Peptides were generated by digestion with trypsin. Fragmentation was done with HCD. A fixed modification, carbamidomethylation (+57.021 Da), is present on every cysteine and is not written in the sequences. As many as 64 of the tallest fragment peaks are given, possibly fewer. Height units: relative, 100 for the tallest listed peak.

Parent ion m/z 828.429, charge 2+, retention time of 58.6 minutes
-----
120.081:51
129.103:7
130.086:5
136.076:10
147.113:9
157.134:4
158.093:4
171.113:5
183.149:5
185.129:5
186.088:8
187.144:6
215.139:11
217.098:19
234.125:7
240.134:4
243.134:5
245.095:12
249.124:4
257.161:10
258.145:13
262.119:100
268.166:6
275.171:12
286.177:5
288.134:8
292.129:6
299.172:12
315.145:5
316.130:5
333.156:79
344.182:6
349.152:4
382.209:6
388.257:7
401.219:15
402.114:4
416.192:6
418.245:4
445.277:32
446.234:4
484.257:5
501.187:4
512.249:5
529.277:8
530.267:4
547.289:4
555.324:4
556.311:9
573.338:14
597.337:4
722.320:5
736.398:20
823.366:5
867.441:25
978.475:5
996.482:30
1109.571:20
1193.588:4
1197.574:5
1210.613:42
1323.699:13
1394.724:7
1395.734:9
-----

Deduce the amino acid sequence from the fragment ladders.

The neutral mass is 1654.843 Da for the 2+ precursor at m/z 828.429.

From the C-terminus, the y series, with water plus one proton (19.018) as its origin:
y1 147.113: +128.095 = K
y2 275.171: +128.058 = Q
y3 388.257: +113.086 = L/I
y4 445.277: +57.020 = G
y5 573.338: +128.061 = Q
y6 736.398: +163.060 = Y
y7 867.441: +131.043 = M
y8 996.482: +129.041 = E
y9 1109.571: +113.089 = L/I
y10 1210.613: +101.042 = T
y11 1323.699: +113.086 = L/I
y12 1394.724: +71.025 = A
Last y ion to whole peptide (MH+): 261.13 = tentatively F + N, order unknown

b ladder as read from the N-terminus, with a proton (1.007) as the base:
b2 262.119: +261.112 = tentatively F + N, order unknown
b3 333.156: +71.037 = A
b5 547.289: +214.133 = tentatively L/I + T, order unknown

Sequence with mass gaps: [261.112]ALTLEMYQGLQK. Read L as L or I.

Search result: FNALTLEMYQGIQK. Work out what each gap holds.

261.112 Da is FN, whose residues add up to 261.111.
Its calculated mass is 1654.839 Da, and the precursor gives 1654.843.

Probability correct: 0.99
Assignments: 120.081 imm F | 129.103 y1-H2O | 130.086 y1-NH3 | 136.076 imm Y | 147.113 y1 | 157.134 int. AL-CO | 158.093 int. NA-CO | 171.113 int. GI | 185.129 int. AL | 186.088 int. NA | 187.144 int. LT-CO | 215.139 int. LT | 234.125 a2 | 243.134 int. LE | 245.095 b2-NH3 | 257.161 y2-H2O | 258.145 y2-NH3 | 262.119 b2 | 268.166 int. ALT-H2O | 275.171 y2 | 286.177 int. ALT | 292.129 int. YQ | 299.172 int. NAL | 315.145 b3-H2O | 316.130 b3-NH3 | 333.156 b3 | 344.182 int. TLE | 349.152 int. YQG | 388.257 y3 | 445.277 y4 | 529.277 b5-H2O | 530.267 b5-NH3 | 547.289 b5 | 556.311 y5-NH3 | 573.338 y5 | 736.398 y6 | 867.441 y7 | 978.475 y8-H2O | 996.482 y8 | 1109.571 y9 | 1210.613 y10 | 1323.699 y11 | 1394.724 y12 | 1395.734 y12 M+1